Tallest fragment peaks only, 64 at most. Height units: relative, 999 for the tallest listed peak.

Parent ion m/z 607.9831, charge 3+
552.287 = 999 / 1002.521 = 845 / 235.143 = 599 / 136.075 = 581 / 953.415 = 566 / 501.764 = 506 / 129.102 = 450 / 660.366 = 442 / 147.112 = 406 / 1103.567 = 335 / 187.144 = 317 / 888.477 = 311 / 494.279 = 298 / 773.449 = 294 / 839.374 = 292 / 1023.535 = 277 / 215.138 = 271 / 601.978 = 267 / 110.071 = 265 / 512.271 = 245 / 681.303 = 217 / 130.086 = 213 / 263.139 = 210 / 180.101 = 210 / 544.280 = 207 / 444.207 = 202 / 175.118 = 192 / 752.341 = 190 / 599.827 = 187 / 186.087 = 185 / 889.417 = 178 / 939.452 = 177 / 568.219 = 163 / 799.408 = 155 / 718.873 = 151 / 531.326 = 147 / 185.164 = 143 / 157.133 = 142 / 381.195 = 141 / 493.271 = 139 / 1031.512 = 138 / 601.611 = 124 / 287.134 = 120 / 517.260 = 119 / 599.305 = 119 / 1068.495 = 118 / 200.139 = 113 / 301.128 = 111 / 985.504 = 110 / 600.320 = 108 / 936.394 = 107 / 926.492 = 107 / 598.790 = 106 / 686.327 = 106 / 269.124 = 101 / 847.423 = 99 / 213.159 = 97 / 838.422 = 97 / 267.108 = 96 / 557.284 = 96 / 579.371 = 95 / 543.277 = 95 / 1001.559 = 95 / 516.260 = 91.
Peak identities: 147.112 (y1), 1023.535 (y8), 512.271 (y8²⁺), 718.873 (y11²⁺), 186.087 (b2), 287.134 (b3), 686.327 (b6), 799.408 (b7), 838.422 (b14²⁺), 129.102 (y1-H2O), 130.086 (y1-NH3), 269.124 (b3-H2O), 601.978 (precursor-H2O³⁺), 110.071 (imm. H), 136.075 (imm. Y)
Best hit: GQTVHYLPPYRPEHK
Confidence in the match: 0.99
Lower-ranked matches: none close
Formula: C84H124N24O22
Calculated mass: 1820.9322 Da
Intensity explained: 25%
Backbone bonds with an ion: 6 of 14
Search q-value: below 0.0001
Neutral mass: 1820.927 Da
Likely also present: ITNDIELKDR, 2+, precursor 608.83. Ions: 175.118 (y1), 215.138 (b2), 444.207 (b4), 531.326 (y4), 660.366 (y5), 773.449 (y6), 888.477 (y7), 1002.521 (y8), 1103.567 (y9)

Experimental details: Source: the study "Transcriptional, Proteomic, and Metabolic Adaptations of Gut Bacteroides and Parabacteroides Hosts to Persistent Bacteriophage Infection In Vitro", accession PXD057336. The proteins underwent trypsin digestion. Mass spectrometer: Orbitrap Exploris 480. Fragmentation method: HCD.